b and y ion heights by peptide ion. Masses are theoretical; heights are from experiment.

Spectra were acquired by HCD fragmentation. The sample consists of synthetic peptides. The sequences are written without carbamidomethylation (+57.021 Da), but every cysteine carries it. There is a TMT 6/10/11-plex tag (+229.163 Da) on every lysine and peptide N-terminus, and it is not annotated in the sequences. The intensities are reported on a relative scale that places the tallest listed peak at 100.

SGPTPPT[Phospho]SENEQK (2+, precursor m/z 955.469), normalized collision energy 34
317.202 32 b1
374.224 27 b2
376.276 26 y1
471.276 4 b3
504.334 23 y2
572.324 100 b4
633.377 7 y3
669.811 10 y9^2
747.420 16 y4
876.462 12 y5
963.494 30 y6
1338.614 8 y9

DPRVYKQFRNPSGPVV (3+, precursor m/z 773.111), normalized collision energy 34
118.086 2 y1
217.155 2 y2
299.679 1 b3^2
314.207 4 y3
345.197 100 b1
371.229 2 y4
555.314 4 y6
669.357 1 y7
810.957 2 y12^2
825.458 2 y8
860.483 4 b5
938.541 3 y14^2
972.526 2 y9
987.068 42 y15^2
1002.563 1 b13^2
1100.585 1 y10

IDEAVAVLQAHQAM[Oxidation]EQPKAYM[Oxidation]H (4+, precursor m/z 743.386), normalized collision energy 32
156.077 94 y1
303.112 27 y2
343.254 8 b1
458.281 13 b2
466.175 10 y3
496.265 30 y6^2
537.213 12 y4
577.943 27 y12^3
658.361 55 b4
682.003 13 y15^3
688.890 24 b11^2
698.334 12 y9^2
733.852 25 y10^2
752.920 52 b12^2
757.429 56 b5
788.438 33 b13^2
797.881 13 y11^2
812.110 22 b18^3
828.466 100 b6
835.789 32 b19^3
861.956 17 b14^2
866.411 40 y12^2
890.144 44 b20^3
894.471 14 y5
901.929 20 y13^2
926.477 28 b15^2
927.535 73 b7
939.156 47 b21^3
965.959 18 y14^2
990.507 37 b16^2
991.523 34 y6
1022.501 13 y15^2
1239.715 11 b10

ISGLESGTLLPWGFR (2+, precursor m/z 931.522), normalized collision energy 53
175.119 61 y1
322.187 7 y2
343.254 76 b1
379.209 12 y3
430.286 57 b2
487.308 100 b3
565.288 4 y4
600.392 57 b4
662.341 11 y5
729.434 45 b5
775.425 1 y6
816.466 17 b6
873.488 19 b7
888.509 1 y7
974.536 5 b8